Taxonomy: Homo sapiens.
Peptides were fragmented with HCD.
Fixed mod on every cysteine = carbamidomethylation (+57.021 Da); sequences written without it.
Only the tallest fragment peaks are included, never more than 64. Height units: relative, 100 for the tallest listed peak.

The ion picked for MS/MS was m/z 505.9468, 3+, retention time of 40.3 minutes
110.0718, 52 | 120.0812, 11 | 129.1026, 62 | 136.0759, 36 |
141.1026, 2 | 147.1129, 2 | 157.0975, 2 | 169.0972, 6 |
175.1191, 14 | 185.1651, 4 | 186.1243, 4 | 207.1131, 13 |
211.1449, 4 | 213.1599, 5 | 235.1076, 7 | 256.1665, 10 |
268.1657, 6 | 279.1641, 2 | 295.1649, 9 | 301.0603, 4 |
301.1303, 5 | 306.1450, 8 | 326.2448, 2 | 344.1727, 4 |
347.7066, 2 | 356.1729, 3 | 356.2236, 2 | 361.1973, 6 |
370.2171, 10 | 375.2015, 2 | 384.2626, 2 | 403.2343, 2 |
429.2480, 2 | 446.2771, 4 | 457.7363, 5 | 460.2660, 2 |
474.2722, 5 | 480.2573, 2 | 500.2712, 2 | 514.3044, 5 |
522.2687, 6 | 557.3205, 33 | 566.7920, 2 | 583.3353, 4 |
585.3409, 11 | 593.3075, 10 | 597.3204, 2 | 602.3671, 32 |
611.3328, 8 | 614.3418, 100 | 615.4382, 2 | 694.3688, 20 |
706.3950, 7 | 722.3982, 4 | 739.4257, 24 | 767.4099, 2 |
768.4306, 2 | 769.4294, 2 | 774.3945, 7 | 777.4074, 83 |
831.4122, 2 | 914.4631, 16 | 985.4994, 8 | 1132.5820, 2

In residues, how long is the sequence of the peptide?
The peptide is 13 residues long.

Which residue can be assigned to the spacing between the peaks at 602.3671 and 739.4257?
gap=137.0586; residue=histidine (H); residue mass=137.0589

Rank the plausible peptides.
KGVVFAHYGPVWR
Posterior probability: 99%
Next best: n/a

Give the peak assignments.
110.07: imm. H, 120.08: imm. F, 129.10: GV-CO internal, 136.08: imm. Y, 157.10: GV internal, 169.10: b(2)-NH3, 175.12: y(1), 186.12: b(2), 256.17: GVV internal, 268.17: b(3)-NH3, 279.16: y(4) 2+, 301.13: HY internal, 344.17: y(2)-NH3, 356.17: FAH internal, 361.20: y(2), 370.22: b(7) 2+, 384.26: b(4), 403.23: GVVF internal, 457.74: y(7) 2+, 460.27: y(3), 480.26: b(9) 2+, 500.27: precursor-NH3 3+, 514.30: b(5)-NH3, 557.32: y(4), 566.79: y(9) 2+, 585.34: b(6)-NH3, 597.32: y(5)-NH3, 602.37: b(6), 614.34: y(5), 694.37: y(12) 2+, 722.40: b(7)-NH3, 739.43: b(7), 777.41: y(6), 914.46: y(7), 985.50: y(8), 1132.58: y(9)

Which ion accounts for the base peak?
Assignment for m/z 614.3418: y(5), i.e. the last 5 residues (GPVWR), charge 1+.